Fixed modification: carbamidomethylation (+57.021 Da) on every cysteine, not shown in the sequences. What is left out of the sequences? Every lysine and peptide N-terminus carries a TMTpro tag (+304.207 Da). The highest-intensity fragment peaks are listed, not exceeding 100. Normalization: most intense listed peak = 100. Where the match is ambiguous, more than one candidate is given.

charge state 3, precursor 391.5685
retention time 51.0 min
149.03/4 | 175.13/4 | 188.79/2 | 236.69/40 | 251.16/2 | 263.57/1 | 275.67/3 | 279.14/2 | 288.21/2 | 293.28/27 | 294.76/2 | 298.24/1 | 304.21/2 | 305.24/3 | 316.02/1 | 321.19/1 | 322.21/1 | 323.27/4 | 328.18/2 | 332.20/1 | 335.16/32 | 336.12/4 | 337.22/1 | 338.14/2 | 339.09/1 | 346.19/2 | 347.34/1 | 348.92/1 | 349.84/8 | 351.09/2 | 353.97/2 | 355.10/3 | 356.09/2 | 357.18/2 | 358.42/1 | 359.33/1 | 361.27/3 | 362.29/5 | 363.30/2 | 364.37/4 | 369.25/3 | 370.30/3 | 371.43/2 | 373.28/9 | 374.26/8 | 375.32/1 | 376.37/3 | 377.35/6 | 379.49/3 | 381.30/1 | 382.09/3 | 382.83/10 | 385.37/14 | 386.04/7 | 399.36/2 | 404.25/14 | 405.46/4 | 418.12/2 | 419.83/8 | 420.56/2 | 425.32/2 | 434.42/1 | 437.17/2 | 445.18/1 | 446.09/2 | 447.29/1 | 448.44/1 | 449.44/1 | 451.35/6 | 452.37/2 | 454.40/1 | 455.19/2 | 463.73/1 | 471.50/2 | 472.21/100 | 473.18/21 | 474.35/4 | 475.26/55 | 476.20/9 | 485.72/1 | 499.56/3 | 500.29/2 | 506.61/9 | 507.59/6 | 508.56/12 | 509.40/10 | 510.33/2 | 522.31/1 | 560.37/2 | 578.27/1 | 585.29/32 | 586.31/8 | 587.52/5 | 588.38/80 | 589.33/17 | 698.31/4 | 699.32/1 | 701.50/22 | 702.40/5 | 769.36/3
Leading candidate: VALLHCR
Probability: 0.99
Could also be: none
Modified residues: only the fixed ones; Formula: C45[13C]7H90N14[15N]2O12S; Error: +1.4 ppm; Matched intensity: 68%; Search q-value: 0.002
Labelled peaks:
ion	m/z
y3	472.21
b3	588.38
b2	475.26
y3++	236.69
y2	335.16
y4	585.29
y4++	293.28
b4	701.50
y3 isotope	473.18
b3 isotope	589.33
y6++	385.37
b1	404.25
b2 isotope	476.20
y4 isotope	586.31
b5++	419.83
y5++	349.84
b4 isotope	702.40
y1	175.13
y5	698.31
y6	769.36
y5 isotope	699.32

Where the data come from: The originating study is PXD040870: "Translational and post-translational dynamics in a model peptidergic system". The sample under study is from Rattus norvegicus. Recorded for this sample: strain: Sprague Dawley; material: supraoptic nucleus (neuronal cell bodies); group: treatments mixed within TMT plex: control and 48 h water deprivation; fraction: 13. Protease: trypsin. Fragmentation was carried out by CID, with Orbitrap Fusion Lumos as the instrument. Fragments were measured at unit resolution, so match them within 0.5 m/z.